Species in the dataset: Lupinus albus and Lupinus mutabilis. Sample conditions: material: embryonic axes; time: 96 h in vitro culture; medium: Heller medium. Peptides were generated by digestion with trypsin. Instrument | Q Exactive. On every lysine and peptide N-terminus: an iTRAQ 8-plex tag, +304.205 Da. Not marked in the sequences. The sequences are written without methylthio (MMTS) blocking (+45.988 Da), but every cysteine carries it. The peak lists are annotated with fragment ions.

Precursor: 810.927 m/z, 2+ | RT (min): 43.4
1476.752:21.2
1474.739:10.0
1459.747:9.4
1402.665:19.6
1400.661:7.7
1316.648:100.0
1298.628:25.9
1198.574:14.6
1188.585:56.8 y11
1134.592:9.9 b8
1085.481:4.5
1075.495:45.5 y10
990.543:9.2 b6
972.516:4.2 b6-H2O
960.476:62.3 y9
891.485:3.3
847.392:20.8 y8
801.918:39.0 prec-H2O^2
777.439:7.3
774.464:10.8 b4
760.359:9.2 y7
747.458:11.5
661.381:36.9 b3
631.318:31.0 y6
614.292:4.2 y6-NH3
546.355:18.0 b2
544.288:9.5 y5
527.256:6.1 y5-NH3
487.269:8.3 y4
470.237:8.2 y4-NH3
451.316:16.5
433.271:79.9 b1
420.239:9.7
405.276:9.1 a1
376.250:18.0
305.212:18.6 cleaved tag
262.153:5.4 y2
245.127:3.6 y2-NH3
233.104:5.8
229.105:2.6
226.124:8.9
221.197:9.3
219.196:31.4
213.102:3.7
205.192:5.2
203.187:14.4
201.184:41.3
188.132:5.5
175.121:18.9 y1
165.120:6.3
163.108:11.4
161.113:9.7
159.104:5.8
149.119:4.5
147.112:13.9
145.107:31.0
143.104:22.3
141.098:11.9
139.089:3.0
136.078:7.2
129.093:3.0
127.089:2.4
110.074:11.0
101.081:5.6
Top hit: QIDLSESGPQSR
How sure: 99%
Lower-ranked matches: none in contention
Calculated mass: 1619.8422 Da; Intensity explained: 49%; Backbone bonds with an ion: 10 of 11; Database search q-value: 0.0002; Measured neutral mass: 1619.839 Da; Order not fixed by the main ion series: P9-Q10